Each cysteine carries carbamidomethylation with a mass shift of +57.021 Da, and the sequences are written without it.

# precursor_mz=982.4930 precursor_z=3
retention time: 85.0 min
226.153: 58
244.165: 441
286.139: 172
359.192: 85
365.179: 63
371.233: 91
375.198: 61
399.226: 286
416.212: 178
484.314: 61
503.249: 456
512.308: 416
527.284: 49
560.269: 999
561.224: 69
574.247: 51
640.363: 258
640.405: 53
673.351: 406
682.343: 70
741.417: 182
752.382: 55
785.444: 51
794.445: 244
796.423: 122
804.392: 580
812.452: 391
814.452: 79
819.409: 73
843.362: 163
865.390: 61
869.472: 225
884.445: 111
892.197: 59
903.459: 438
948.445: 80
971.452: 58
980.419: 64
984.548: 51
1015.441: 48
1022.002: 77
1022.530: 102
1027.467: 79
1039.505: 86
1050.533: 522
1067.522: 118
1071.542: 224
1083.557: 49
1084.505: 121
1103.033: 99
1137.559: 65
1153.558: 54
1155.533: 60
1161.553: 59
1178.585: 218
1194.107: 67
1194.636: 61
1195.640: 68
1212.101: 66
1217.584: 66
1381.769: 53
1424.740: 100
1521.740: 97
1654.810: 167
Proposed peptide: GIDLIQTAGPDLMVDDIQFVMLGSGDPK, 0.99
Elemental formula: C129H209N31O43S2
Precursor error: +0.3 ppm
Cleavages seen: 20 of 27
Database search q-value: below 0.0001
Precursor neutral mass: 2944.457 Da
Order not fixed by the main ion series: G1-D3, P10-L12, M13-V14, P27-K28
Ions assigned:
560.27	y6+
804.39	y8+
1050.53	y10+
503.25	y5+
244.17	y2+
903.46	y9+
512.31	b5+
673.35	y7+
812.45	b8+
399.23	b4+
640.36	b6+
794.45	b8-H2O+
869.47	b9+
1178.59	y11+
741.42	b7+
416.21	y4+
286.14	b3+
1654.81	b16+
1067.52	y20++
1424.74	b14+
1103.03	y21++
1521.74	y14+
359.19	y3+
1195.64	b12+ 13C
1217.58	y23++
484.31	a5+
1194.64	b12+
1161.55	y11-NH3+
226.15	y2-H2O+
1153.56	y22++

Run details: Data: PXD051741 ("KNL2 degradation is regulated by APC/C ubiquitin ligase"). The sample is from Arabidopsis thaliana. Digestion of the proteins employed trypsin. The mass spectrometer used for acquisition was maXis.